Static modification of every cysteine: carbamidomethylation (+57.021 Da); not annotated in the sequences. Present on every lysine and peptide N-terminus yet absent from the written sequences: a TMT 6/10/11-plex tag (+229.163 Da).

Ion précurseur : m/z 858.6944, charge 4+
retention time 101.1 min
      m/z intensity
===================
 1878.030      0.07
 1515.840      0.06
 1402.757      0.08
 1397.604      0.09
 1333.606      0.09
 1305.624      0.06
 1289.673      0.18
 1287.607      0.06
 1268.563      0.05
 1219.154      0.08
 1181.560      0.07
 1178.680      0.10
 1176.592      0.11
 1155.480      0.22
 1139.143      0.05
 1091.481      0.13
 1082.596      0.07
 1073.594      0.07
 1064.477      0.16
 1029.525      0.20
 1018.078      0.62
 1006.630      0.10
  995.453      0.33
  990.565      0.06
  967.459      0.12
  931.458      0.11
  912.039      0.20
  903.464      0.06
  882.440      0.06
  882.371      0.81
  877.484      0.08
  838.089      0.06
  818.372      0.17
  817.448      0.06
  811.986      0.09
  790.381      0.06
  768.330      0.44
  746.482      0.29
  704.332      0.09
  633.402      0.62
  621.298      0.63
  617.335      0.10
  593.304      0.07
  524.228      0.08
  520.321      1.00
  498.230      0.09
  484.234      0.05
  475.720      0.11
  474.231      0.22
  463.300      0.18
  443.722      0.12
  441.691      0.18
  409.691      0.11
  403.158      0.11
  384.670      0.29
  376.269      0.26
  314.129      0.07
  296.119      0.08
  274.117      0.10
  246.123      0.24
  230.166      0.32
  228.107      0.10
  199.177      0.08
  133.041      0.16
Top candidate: EDFM[Oxidation]NICIEPDTVSKGDFIIIGSK, probability 0.99
Modified residues: oxidation on M4 | Calculated mass: 3430.7973 Da | Mass error: -14.2 ppm | Intensity explained: 76% | Backbone bonds with an ion: 17 of 23 | From protein: Acylglycerol kinase, mitochondrial (Agk, Q9ESW4) | Position in protein: 327-350 | Taxon: Mus musculus | Neutral mass: 3430.748 Da | Order not shown by the fragments: E1-D2, P10-D11, T12-V13, S14-K15, G16-D17, F18-I19
Peak annotations: 376.27 [y1], 463.30 [y2], 520.32 [y3], 633.40 [y4], 746.48 [y5], 1006.63 [y7], 1178.68 [y9], 811.99 [y11++], 912.04 [y13++], 1018.08 [y15++], 1082.60 [y16++], 1139.14 [y17++], 1219.15 [y18++], 474.23 [b2], 621.30 [b3], 768.33 [b4], 882.37 [b5], 995.45 [b6], 1155.48 [b7], 1268.56 [b8], 1397.60 [b9], 1073.59 [y16-H2O++], 704.33 [b4-CH4SO], 818.37 [b5-CH4SO], 931.46 [b6-CH4SO], 1091.48 [b7-CH4SO], 1333.61 [b9-CH4SO], 593.30 [a3], 967.46 [a6], 246.12 [int IC-CO], 274.12 [int IC], 296.12 [int PDT-H2O], 314.13 [int PDT], 403.16 [int CIE], 617.34 [int SKGD], 133.04 [imm C(cam)], 230.17 [intact tag]

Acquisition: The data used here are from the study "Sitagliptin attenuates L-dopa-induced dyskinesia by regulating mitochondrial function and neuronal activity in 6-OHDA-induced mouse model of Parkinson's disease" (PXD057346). The analysed material came from Mus musculus. Sample details: run type: fraction series; material: striatum; mixed conditions: vehicle + L-dopa and sitagliptin + L-dopa; fraction: fraction 03. Digest: trypsin. Data were collected with HCD fragmentation on Orbitrap Exploris 240.